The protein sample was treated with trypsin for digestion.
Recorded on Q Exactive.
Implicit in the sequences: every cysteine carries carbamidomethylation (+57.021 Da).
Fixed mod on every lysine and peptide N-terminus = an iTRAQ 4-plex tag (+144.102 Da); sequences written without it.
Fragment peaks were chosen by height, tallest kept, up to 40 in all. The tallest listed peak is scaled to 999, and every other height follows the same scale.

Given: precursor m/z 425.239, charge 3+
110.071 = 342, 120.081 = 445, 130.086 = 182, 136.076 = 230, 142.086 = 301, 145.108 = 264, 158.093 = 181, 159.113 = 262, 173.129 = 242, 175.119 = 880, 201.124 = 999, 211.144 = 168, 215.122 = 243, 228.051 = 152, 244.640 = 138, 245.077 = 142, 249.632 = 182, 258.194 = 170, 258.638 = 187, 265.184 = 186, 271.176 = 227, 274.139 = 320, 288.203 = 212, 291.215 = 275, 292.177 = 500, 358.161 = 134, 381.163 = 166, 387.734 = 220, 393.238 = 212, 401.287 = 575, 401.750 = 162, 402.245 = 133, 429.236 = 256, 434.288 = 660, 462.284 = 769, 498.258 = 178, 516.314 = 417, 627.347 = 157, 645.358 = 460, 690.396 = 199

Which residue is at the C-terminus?
Arginine, R.

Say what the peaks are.
y1 +R at 175.119, y2 +I at 288.203, y3 +L at 401.287, y4 +D at 516.314, y5 +E at 645.358, b1 +F at 292.177, b2 +H at 429.236, b2^2 at 215.122, b3^2 +S at 258.638, y1-NH3 at 158.093, y2-NH3 at 271.176, y5-H2O at 627.347, b3-H2O at 498.258, b3-H2O^2 at 249.632, int SL-CO at 173.129, int SL at 201.124, int ED at 245.077, int LED at 358.161, imm. H at 110.071, imm. F at 120.081, cleaved tag at 145.108

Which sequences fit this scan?
* FHSLEDLIR (prob. 99%)

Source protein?
Protein LRATD1 (Lratd1, Q9D650), residues 259 to 267.

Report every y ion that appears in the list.
y1, y2, y3, y4 and y5.

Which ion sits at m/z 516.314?
The peak at m/z 516.314 comes from y4, that is, the last 4 residues (DLIR), charge 1+.

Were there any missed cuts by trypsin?
Missed cleavages: none.